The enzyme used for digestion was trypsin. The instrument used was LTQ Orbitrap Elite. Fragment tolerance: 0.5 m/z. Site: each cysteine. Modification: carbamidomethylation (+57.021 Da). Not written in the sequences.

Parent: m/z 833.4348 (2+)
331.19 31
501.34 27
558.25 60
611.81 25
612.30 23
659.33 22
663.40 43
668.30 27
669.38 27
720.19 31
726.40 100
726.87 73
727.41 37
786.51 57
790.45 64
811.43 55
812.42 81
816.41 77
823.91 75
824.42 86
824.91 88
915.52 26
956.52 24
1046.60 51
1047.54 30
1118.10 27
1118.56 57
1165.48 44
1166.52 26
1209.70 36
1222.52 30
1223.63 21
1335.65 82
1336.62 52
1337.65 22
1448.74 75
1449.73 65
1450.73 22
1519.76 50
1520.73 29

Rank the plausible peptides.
{"TLNQYMEREGILAK": "99%"}

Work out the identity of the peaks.
331.19 [y3], 501.34 [y5], 611.81 [b10++], 659.33 [b11-H2O++], 668.30 [b11++], 669.38 [y11++], 726.40 [y12++], 786.51 [y7], 824.91 [p-H2O++], 915.52 [y8], 1046.60 [y9], 1047.54 [y9 13C], 1165.48 [b9], 1166.52 [b9 13C], 1209.70 [y10], 1222.52 [b10], 1223.63 [b10 13C], 1335.65 [b11], 1336.62 [b11 13C], 1337.65 [y11], 1448.74 [b12], 1449.73 [b12 13C], 1519.76 [b13], 1520.73 [b13 13C]

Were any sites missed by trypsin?
Total missed: 1 (after R8).